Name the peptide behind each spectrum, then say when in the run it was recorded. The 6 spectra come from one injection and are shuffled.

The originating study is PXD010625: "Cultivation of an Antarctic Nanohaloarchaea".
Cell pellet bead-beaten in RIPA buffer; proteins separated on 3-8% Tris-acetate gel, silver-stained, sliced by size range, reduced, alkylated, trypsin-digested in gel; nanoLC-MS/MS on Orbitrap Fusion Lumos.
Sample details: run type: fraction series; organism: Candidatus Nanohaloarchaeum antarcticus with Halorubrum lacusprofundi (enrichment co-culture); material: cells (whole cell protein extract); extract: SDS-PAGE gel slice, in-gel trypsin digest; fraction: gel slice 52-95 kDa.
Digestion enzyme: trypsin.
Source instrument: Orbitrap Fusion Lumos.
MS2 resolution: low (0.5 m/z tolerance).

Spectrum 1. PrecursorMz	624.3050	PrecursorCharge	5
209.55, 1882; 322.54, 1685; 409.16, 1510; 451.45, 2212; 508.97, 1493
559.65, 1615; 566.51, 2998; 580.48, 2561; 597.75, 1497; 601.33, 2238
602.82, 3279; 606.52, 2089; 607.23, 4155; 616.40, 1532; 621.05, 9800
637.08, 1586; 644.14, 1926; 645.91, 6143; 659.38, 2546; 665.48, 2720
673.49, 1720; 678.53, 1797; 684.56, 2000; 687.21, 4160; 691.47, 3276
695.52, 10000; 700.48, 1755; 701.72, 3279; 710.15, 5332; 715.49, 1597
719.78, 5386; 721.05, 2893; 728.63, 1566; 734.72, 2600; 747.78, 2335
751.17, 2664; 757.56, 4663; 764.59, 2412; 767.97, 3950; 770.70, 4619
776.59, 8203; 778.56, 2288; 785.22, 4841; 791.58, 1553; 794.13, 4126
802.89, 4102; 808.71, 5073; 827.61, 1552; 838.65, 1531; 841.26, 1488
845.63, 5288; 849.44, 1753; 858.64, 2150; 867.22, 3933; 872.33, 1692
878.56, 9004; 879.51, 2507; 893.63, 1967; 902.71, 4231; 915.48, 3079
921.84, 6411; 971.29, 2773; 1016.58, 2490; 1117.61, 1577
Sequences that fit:
- AHLEEDPGSLQHAGGSIETATHTLVNYNR (confidence 99%)
Ions assigned: y8²⁺ = 508.97 | y15³⁺ or y9²⁺ = 559.65 | y4 = 566.51 | precursor-H2O⁵⁺ = 621.05 | b19³⁺ = 644.14 | y5 = 665.48 | b21³⁺ = 701.72 | y12²⁺ = 710.15 | y6 = 778.56 | b16²⁺ = 794.13 | y23³⁺ = 808.71 | y15²⁺ = 838.65 | b8 = 849.44 | y16²⁺ = 867.22 | y17-H2O²⁺ = 893.63 | y17²⁺ = 902.71 | y18²⁺ = 971.29 | y8 = 1016.58 | y9 = 1117.61
Recorded at 30.8 min

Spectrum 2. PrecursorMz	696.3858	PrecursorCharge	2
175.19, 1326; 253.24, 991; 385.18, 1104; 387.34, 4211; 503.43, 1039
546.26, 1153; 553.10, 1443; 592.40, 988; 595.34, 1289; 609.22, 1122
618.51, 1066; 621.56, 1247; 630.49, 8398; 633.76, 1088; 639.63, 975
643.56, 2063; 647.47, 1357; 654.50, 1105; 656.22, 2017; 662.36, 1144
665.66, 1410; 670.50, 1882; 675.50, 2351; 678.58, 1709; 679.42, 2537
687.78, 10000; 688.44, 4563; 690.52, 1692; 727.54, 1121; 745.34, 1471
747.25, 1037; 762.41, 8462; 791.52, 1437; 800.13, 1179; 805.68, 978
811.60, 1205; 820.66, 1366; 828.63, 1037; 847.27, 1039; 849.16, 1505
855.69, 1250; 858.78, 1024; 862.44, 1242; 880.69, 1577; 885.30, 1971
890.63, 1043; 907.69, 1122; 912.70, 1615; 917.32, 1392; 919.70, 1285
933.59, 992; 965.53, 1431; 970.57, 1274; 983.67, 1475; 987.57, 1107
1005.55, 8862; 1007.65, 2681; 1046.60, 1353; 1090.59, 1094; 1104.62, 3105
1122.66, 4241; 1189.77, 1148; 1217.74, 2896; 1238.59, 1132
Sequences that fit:
- LRDYVDKDVLR (confidence 99%)
Ions assigned: y1 = 175.19 | b2-NH3 = 253.24 | b3 = 385.18 | y3 = 387.34 | y5 = 630.49 | b5 = 647.47 | precursor-H2O²⁺ = 687.78 | y6 or b6-NH3 = 745.34 | b6 = 762.41 | b7 = 890.63 | b8-H2O = 987.57 | b8 = 1005.55 | y8 = 1007.65 | b9 = 1104.62 | y9 = 1122.66 | a10 = 1189.77 | b10 = 1217.74
Recorded at 26.0 min

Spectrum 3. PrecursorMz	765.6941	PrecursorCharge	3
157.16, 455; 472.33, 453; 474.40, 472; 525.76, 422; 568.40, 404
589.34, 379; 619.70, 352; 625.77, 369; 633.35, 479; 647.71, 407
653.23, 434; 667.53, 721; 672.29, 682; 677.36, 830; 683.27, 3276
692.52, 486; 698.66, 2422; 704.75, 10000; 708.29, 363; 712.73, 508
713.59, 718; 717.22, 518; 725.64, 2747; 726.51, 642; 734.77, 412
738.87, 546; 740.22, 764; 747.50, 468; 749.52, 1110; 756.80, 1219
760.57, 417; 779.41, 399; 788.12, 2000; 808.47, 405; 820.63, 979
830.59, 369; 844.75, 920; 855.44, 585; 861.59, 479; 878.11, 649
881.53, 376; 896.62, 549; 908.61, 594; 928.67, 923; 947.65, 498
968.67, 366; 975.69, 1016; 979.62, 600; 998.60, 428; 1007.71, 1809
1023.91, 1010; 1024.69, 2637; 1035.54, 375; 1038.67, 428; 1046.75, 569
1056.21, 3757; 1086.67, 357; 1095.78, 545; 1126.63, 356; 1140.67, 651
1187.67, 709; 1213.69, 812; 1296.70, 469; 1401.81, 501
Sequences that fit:
- AIPGTTDAAHM[Oxidation]STGLEHDELGR (confidence 99%)
Ions assigned: y4 = 474.40 | y5 = 589.34 | y20-H2O³⁺ or y20-NH3³⁺ = 698.66 | y20³⁺ = 704.75 | y6-H2O = 708.29 | y13²⁺ = 749.52 | y15²⁺ = 820.63 | b17-H2O²⁺ = 844.75 | y7 = 855.44 | y16²⁺ = 878.11 | y17²⁺ = 928.67 | y8 = 968.67 | b19²⁺ = 975.69 | y19²⁺ = 1007.71 | b20-H2O²⁺ or b20-NH3²⁺ = 1023.91 | y20²⁺ = 1056.21 | y10 = 1126.63 | y11 = 1213.69
Recorded at 26.5 min

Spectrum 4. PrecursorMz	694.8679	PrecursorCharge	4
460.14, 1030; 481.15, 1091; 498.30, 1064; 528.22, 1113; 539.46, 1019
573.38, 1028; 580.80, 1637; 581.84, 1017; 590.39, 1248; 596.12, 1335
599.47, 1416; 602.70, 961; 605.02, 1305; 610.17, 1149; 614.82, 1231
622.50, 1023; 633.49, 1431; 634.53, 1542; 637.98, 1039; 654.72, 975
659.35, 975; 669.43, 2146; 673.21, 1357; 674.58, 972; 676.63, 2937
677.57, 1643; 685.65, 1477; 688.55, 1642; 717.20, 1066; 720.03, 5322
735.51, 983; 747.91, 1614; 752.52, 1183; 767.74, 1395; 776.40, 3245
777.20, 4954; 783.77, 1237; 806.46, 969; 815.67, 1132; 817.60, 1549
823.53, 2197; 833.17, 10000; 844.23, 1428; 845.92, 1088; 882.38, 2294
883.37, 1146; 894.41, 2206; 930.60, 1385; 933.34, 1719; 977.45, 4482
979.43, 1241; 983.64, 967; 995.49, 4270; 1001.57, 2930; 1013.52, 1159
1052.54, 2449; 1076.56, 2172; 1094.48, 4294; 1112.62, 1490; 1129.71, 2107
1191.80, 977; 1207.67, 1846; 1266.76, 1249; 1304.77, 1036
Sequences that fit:
- ENYEHPAATVLLTAHQALEDLVLTK (confidence 99%)
Ions assigned: y5 = 573.38 | y12²⁺ = 669.43 | y6 = 688.55 | y13²⁺ = 720.03 | y14²⁺ = 776.40 | b15-H2O²⁺ = 815.67 | y7 = 817.60 | y15²⁺ = 833.17 | y8 = 930.60 | y17²⁺ = 933.34 | y9-H2O = 983.64 | b9-H2O = 995.49 | y9 = 1001.57 | b9 = 1013.52 | b10 = 1112.62 | y10 = 1129.71 | b11-H2O = 1207.67 | y11 = 1266.76
Recorded at 41.9 min

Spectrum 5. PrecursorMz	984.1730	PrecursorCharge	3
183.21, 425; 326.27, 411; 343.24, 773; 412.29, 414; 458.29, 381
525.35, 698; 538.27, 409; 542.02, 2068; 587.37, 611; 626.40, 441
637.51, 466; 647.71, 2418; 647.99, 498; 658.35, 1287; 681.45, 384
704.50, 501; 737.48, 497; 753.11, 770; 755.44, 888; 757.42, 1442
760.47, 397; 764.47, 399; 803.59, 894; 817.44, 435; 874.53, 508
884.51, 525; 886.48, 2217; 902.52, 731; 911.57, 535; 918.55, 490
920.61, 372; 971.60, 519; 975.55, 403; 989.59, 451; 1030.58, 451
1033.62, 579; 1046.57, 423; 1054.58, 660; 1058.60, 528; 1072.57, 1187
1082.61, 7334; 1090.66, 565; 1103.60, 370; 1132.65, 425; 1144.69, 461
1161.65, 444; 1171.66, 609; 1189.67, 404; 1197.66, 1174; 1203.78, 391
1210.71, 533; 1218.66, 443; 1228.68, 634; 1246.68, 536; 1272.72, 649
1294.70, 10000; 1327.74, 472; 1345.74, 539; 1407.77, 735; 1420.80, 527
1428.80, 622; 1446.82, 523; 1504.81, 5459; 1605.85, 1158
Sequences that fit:
- GVPSINLTEFSTVTPLPDPVEVAEDAPR (confidence 99%)
Ions assigned: y3-NH3 = 326.27 | y3 = 343.24 | y4 = 458.29 | y10²⁺ = 542.02 | y5 = 587.37 | y12²⁺ = 647.71 | y6 = 658.35 | b7 = 681.45 | y13²⁺ = 704.50 | y14²⁺ = 753.11 | y7 = 757.42 | b8-H2O = 764.47 | y15²⁺ = 803.59 | y8 = 886.48 | b9 = 911.57 | a10 = 1030.58 | b10 = 1058.60 | y10 = 1082.61 | y11 = 1197.66 | a12 = 1218.66 | b12-H2O = 1228.68 | b12 = 1246.68 | y12 = 1294.70 | b13-H2O = 1327.74 | b13 = 1345.74 | y13 = 1407.77 | b14-H2O = 1428.80 | b14 = 1446.82 | y14 = 1504.81 | y15 = 1605.85
Recorded at 42.2 min

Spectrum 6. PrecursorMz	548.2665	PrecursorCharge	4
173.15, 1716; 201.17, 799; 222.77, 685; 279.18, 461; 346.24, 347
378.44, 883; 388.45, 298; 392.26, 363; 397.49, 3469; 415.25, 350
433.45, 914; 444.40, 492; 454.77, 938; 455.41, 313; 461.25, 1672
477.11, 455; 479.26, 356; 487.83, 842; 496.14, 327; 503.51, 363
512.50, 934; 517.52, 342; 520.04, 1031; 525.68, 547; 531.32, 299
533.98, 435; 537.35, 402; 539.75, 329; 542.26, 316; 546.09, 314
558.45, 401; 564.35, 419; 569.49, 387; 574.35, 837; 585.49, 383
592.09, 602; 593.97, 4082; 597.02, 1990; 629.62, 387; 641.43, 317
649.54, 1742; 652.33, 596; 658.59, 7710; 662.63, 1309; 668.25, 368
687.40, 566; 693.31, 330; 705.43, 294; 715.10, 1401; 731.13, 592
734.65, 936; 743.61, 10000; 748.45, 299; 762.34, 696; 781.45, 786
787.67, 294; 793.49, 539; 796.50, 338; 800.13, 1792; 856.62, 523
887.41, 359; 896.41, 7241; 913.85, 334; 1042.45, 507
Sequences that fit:
- EAYDLIGIEYDDHPDLRR (confidence 99%)
Ions assigned: a2 = 173.15 | b2 = 201.17 | y6²⁺ = 397.49 | y10-H2O³⁺ = 433.45 | y3 = 444.40 | y7²⁺ = 454.77 | b4-H2O = 461.25 | b4 = 479.26 | y8²⁺ = 512.50 | y4-NH3 = 542.26 | b5-H2O = 574.35 | b5 = 592.09 | y9²⁺ = 593.97 | y10-H2O²⁺ = 649.54 | y10²⁺ = 658.59 | b6-H2O = 687.40 | b6 = 705.43 | y11²⁺ = 715.10 | y12²⁺ = 743.61 | b7 = 762.34 | y6 = 793.49 | y13²⁺ = 800.13 | y14²⁺ = 856.62
Recorded at 32.7 min